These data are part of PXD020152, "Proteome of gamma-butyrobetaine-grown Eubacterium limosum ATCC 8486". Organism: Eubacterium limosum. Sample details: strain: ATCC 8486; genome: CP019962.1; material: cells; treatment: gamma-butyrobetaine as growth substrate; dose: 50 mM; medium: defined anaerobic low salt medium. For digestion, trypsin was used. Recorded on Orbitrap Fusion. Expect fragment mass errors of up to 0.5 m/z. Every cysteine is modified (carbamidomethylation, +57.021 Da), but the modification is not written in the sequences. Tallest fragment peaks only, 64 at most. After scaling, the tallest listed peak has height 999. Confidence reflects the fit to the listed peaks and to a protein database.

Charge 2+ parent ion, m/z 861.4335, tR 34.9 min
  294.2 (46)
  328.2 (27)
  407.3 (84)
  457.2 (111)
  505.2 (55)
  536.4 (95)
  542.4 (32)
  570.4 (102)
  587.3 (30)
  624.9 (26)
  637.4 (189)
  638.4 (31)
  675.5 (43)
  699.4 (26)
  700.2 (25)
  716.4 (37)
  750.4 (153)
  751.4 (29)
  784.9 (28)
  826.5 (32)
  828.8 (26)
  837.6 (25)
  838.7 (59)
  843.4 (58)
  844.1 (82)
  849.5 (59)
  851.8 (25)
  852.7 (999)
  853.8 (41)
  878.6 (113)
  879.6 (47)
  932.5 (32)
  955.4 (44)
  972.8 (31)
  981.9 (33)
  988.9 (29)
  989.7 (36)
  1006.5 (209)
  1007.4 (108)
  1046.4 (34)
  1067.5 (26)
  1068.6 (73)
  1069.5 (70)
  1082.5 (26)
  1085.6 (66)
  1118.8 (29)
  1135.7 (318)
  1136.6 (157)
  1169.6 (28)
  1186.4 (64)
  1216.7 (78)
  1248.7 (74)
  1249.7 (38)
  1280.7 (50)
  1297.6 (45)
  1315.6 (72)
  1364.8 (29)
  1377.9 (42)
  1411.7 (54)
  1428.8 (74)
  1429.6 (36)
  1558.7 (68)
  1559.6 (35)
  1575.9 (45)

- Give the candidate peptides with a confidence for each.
  QSEEIEQQITEIFK - very high

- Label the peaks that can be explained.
  294.2 [y2], 328.2 [b3-NH3], 407.3 [y3], 457.2 [b4-NH3], 536.4 [y4], 570.4 [b5-NH3], 587.3 [b5], 624.9 [y10 2+], 637.4 [y5], 638.4 [y5 iso1], 699.4 [b6-NH3], 716.4 [b6], 750.4 [y6], 751.4 [y6 iso1], 826.5 [b7-H2O], 844.1 [b7], 852.7 [precursor-H2O 2+], 878.6 [y7], 879.6 [y7 iso1], 955.4 [b8-NH3], 1006.5 [y8], 1007.4 [y8 iso1], 1067.5 [b9-H2O], 1068.6 [b9-NH3], 1085.6 [b9], 1135.7 [y9], 1136.6 [y9 iso1], 1169.6 [b10-NH3], 1186.4 [b10], 1248.7 [y10], 1249.7 [y10 iso1], 1297.6 [b11-H2O], 1315.6 [b11], 1377.9 [y11], 1411.7 [b12-NH3], 1428.8 [b12], 1429.6 [b12 iso1], 1558.7 [b13-NH3], 1559.6 [b13-NH3 iso1]

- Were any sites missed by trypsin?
  No missed sites.

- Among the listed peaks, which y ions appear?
  y2, y3, y4, y5, y6, y7, y8, y9, y10 and y11.

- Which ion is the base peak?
  Peak at m/z 852.7, assigned precursor-H2O 2+: the whole peptide after loss of water.